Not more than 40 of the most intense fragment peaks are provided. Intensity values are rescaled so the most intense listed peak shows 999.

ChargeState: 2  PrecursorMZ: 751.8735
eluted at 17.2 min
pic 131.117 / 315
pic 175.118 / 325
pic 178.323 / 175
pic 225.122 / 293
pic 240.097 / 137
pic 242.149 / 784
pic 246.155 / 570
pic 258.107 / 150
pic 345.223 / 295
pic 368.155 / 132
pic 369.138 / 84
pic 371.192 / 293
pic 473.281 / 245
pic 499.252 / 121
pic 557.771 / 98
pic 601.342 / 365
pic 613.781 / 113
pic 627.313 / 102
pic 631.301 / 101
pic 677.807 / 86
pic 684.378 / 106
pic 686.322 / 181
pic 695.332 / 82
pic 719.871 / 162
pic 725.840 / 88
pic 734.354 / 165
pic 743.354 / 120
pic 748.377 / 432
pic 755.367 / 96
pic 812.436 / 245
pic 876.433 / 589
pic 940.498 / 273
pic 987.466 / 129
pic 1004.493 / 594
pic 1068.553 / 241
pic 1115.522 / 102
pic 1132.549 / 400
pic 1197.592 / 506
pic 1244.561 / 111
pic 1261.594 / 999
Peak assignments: y1 = 175.118, y2 = 246.155, y3 = 345.223, y4 = 473.281, y5 = 601.342, y6 = 748.377, y7 = 876.433, y8 = 1004.493, y9 = 1132.549, y10 = 1261.594, y10^2 = 631.301, y11^2 = 695.332, b2 = 242.149, b3 = 371.192, b4 = 499.252, b5 = 627.313, b6 = 755.367, y6-CH4SO = 684.378, y7-CH4SO = 812.436, y8-CH4SO = 940.498, y8-NH3 = 987.466, y9-CH4SO = 1068.553, y9-NH3 = 1115.522, y10-CH4SO = 1197.592, y10-NH3 = 1244.561, y11-H2O^2 = 686.322, b2-NH3 = 225.122, p-CH4SO^2 = 719.871, p-NH3^2 = 743.354, internal QE-H2O = 240.097, internal QE = 258.107
Best hit: LQEQQQM[Oxidation]QQVAR, secure, 99%
Theoretical neutral mass: 1501.7307 Da | Error: +1.1 ppm | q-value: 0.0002 | Protein's organism: Rhodotorula toruloides | Observed mass: 1501.732 Da | Order not fixed by the main ion series: none

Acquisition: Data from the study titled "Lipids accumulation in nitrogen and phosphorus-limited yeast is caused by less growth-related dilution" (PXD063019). Organisms in this study: Yarrowia lipolytica and Rhodotorula toruloides. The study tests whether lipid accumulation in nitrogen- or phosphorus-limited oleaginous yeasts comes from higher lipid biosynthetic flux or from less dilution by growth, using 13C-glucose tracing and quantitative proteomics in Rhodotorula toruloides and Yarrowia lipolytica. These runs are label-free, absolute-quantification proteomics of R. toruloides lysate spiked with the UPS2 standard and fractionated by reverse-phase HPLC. Sample details: strain: IFO0880; material: cells; method: label-free data-dependent acquisition, Orbitrap Fusion Lumos. The proteins were cleaved with trypsin. These are HCD spectra.